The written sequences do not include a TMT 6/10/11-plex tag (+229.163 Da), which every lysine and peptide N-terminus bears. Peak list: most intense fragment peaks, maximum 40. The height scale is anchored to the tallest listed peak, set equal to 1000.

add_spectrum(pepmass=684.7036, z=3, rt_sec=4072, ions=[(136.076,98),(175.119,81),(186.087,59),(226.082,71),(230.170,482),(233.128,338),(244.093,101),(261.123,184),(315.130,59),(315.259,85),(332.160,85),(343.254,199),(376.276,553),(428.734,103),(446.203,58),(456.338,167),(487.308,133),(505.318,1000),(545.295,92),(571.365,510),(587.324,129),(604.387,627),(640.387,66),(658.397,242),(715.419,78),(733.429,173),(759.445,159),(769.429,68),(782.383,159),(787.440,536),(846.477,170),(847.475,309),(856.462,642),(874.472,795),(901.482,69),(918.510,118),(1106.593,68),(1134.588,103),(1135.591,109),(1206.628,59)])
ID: LIDSESPYANEVEK [very strong, 99%]
Molecular formula: C85[13C]8H148N18[15N]2O31
Calculated mass: 2051.0828 Da
Intensity explained: 93%
Bond coverage: 12 of 13
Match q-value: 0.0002
Observed mass: 2051.089 Da
Residues the ladder does not order: P7-Y8
Peak labels: y(2) = 505.32; b(6) = 874.47; b(6)-H2O = 856.46; y(3) = 604.39; y(1) = 376.28; b(5) = 787.44; b(3) = 571.37; cleaved tag = 230.17; int PY-CO = 233.13; y(5) = 847.48; b(4) = 658.40; b(1) = 343.25; int PY = 261.12; y(4) = 733.43; a(6) = 846.48; b(2) = 456.34; a(5) = 759.45; y(2)-H2O = 487.31; y(6) = 918.51; b(8) iso1 = 1135.59; b(8) = 1134.59; int NE = 244.09; imm(Y) = 136.08; int PYA = 332.16; a(1) = 315.26; y(4)-H2O = 715.42; int NE-H2O = 226.08; y(6)-NH3 = 901.48; b(5)-H2O = 769.43; a(8) = 1106.59; b(4)-H2O = 640.39; int AN = 186.09; int ANE = 315.13; int PYAN = 446.20

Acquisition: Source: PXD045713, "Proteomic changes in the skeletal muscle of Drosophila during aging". The sample comes from Drosophila melanogaster. The peptides come from proteins digested with trypsin. Instrument and fragmentation method: Orbitrap Fusion, HCD.